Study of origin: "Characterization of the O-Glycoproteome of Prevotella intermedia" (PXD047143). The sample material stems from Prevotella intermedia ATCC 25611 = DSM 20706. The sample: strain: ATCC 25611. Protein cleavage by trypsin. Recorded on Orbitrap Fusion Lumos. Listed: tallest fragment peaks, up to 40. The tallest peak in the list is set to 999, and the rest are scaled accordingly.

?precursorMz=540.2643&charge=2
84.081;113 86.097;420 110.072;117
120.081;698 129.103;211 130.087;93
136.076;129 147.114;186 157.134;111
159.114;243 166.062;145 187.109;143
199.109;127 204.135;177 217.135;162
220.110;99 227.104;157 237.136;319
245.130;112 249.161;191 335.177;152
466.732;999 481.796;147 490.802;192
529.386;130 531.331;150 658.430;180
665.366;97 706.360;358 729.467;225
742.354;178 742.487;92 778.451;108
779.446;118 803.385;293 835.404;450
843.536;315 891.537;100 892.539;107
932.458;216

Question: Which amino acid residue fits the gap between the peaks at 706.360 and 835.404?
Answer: Here the gap is 129.044, a match for glutamate (E) with its residue mass of 129.043.

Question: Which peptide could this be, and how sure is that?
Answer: FPEGTNVMGK
Assignment confidence: 99%

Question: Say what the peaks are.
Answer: 84.081 K-NH3 immonium; 120.081 F immonium; 129.103 y1-H2O; 130.087 y1-NH3; 147.114 y1; 187.109 y2-NH3; 199.109 internal-PE-CO; 204.135 y2; 217.135 a2; 227.104 internal-PE; 245.130 b2; 335.177 y3; 466.732 y9 2+; 706.360 y7; 835.404 y8; 932.458 y9
Apparently also in the isolation window: RPENGTSFAELLRK/3 at m/z 539.96, with 529.386 y4; 658.430 y5; 729.467 y6; 742.354 b7